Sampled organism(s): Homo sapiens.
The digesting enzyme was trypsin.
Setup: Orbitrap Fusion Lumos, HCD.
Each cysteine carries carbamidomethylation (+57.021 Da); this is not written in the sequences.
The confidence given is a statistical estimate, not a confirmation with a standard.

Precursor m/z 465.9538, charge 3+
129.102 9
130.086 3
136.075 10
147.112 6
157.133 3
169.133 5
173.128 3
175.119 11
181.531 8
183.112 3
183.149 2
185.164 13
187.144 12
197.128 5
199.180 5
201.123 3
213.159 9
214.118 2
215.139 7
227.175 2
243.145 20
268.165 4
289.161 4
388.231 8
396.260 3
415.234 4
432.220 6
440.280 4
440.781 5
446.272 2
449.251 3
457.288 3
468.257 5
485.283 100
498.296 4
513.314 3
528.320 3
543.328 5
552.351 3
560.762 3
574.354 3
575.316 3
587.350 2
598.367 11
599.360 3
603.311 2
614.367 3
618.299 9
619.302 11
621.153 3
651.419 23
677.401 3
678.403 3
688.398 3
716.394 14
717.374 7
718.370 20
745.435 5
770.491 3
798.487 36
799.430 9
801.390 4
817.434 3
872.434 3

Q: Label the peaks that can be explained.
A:
485.28: y4
798.49: b8
651.42: b7
243.15: y4++
598.37: y5
175.12: y1
388.23: y3
745.44: y6
468.26: y4-NH3
197.13: int PV
169.13: int PV-CO
415.23: int PAVF
289.16: y2
268.17: b6-NH3++
552.35: b6
770.49: a8
157.13: a2
528.32: int PAVFI
396.26: int KPAV
214.12: int VN

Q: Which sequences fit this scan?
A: ALAKPAVFIPVNR (99%)

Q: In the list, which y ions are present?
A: y1, y2, y3, y4, y5 and y6.